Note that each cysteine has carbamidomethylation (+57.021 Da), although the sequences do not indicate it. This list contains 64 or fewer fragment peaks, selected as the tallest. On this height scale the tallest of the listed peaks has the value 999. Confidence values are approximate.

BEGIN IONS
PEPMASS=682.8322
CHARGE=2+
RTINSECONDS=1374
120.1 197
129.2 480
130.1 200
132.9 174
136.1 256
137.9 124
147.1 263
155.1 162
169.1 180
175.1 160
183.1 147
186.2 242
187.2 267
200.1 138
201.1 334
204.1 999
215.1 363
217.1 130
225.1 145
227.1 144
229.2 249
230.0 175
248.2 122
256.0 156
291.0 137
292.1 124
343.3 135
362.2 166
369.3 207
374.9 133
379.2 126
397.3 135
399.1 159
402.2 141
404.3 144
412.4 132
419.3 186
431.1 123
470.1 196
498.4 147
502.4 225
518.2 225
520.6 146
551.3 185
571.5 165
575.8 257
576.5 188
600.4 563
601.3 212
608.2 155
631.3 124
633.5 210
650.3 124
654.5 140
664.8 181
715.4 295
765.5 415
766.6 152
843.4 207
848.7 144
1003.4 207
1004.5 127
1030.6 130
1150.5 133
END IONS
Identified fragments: y1 (147.1), y2 (204.1), y6 (600.4), y7 (715.4), y8 (843.4), y9 (1003.4), y9++ (502.4), y10 (1150.5), y10++ (575.8), b2 (215.1), b3 (362.2), b5 (650.3), b6 (765.5), y1-H2O (129.2), y2-H2O (186.2), a2 or y2-NH3 (187.2), y11++ or b5-NH3 (633.5), imm(F) (120.1), y6 13C (601.3), b6 13C (766.6), y9 13C (1004.5)
Peptide call: VDFCKDPDAIGK
Match probability: 0.99
Alternative assignments: -
Formula: C59H93N15O20S
Calculated monoisotopic mass: 1363.6442 Da
Matched intensity: 47%
Cleavages seen: 7 of 11
From protein: Caspase-6 (CASP6, A0A0B8S0B0)
Organism: Sus scrofa
Measured neutral mass: 1363.650 Da
Order not fixed by the main ion series: V1-D2, P7-I10

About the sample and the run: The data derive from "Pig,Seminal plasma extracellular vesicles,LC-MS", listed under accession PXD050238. Sample organism: Sus scrofa domesticus. Proteins were subjected to digestion with trypsin. Instrument: Orbitrap Fusion, HCD. Fragments were measured at unit resolution, so match them within 0.5 m/z.